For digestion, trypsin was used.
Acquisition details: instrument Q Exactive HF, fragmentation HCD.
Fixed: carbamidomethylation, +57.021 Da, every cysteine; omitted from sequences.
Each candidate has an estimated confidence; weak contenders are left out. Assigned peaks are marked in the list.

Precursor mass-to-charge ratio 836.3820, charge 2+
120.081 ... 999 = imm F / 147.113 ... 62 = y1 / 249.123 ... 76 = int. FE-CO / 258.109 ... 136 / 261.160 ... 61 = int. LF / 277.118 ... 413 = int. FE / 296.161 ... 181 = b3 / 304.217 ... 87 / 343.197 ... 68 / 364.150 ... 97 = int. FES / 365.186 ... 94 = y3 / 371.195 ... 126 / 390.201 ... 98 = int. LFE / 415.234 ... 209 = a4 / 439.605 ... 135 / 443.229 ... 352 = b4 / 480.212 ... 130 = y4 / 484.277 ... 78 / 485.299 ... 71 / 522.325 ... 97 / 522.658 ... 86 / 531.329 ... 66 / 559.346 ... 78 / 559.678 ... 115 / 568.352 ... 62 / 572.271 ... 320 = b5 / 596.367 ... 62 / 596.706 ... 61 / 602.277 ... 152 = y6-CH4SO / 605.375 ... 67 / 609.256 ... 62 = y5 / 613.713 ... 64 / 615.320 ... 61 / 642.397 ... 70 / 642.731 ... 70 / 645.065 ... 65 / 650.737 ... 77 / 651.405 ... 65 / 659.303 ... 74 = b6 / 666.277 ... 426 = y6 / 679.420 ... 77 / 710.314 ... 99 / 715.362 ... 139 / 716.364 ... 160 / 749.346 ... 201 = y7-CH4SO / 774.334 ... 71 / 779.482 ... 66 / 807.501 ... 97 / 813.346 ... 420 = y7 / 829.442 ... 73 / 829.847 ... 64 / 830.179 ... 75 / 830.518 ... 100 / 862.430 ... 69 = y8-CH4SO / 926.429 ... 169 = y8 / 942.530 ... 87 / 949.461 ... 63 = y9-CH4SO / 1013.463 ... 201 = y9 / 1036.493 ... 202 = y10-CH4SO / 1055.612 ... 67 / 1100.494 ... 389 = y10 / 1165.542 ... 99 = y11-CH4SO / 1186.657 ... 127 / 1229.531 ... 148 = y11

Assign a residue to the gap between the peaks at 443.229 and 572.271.
Subtraction gives 129.042, which matches the residue mass of glutamate (E) (129.043).

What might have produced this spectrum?
#1 [-17.0265]-QALFESSLFGEDM[+15.9949]AK	0.99

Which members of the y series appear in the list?
y1, y3, y4, y5, y6, y7, y8, y9, y10 and y11.